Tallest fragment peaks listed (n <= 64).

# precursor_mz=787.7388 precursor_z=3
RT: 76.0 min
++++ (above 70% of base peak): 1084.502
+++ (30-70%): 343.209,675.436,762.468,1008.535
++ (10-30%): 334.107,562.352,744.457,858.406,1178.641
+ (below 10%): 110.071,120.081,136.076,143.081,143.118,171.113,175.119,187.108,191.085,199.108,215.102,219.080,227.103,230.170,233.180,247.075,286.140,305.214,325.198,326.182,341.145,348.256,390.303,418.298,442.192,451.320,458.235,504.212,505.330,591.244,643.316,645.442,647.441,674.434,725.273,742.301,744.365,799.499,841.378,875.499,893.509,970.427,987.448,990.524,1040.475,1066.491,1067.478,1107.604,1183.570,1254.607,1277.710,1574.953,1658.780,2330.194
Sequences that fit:
1) (+304.21)-LSGISMDVAVPENTGQDPAR, 99%
Theoretical neutral mass: 2360.1967 Da
Intensity explained: 93%
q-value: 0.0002
From protein: Heparan sulfate proteoglycan 2 (Hspg2, F1LTJ5)
Residues: 1118-1137
Protein's organism: Rattus norvegicus
Observed mass: 2360.195 Da
Order not fixed by the main ion series: G15-Q16, P18-A19
Matched peaks: 175.119 -> y1+, 343.209 -> y3+, 458.235 -> y4+, 643.316 -> y6+, 744.365 -> y7+, 858.406 -> y8+, 987.448 -> y9+, 1084.502 -> y10+, 1183.570 -> y11+, 1254.607 -> y12+, 418.298 -> b1+, 505.330 -> b2+, 562.352 -> b3+, 675.436 -> b4+, 762.468 -> b5+, 893.509 -> b6+, 1008.535 -> b7+, 1107.604 -> b8+, 1178.641 -> b9+, 1277.710 -> b10+, 325.198 -> y3-H2O+, 326.182 -> y3-NH3+, 841.378 -> y8-NH3+, 970.427 -> y9-NH3+, 1066.491 -> y10-H2O+, 1067.478 -> y10-NH3+, 744.457 -> b5-H2O+, 875.499 -> b6-H2O+, 990.524 -> b7-H2O+, 390.303 -> a1+, 647.441 -> a4+, 143.118 -> internal-GI-CO, 171.113 -> internal-GI, 187.108 -> internal-DV-CO, 191.085 -> internal-SM-CO, 199.108 -> internal-PE-CO, 215.102 -> internal-DV, 219.080 -> internal-SM, 227.103 -> internal-PE, 247.075 -> internal-MD, 286.140 -> internal-DVA, 334.107 -> internal-SMD, 341.145 -> internal-PEN, 442.192 -> internal-PENT, 305.214 -> whole tag

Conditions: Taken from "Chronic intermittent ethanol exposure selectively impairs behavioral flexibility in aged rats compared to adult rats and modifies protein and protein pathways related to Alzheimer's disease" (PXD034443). Species sampled: Rattus norvegicus. Experimental condition: material: hippocampus; time: aged (70 weeks old at start); tmt mix: ethanol gavage and water gavage rats; fraction: 24. The digestion used trypsin. These spectra were measured on Q Exactive HF.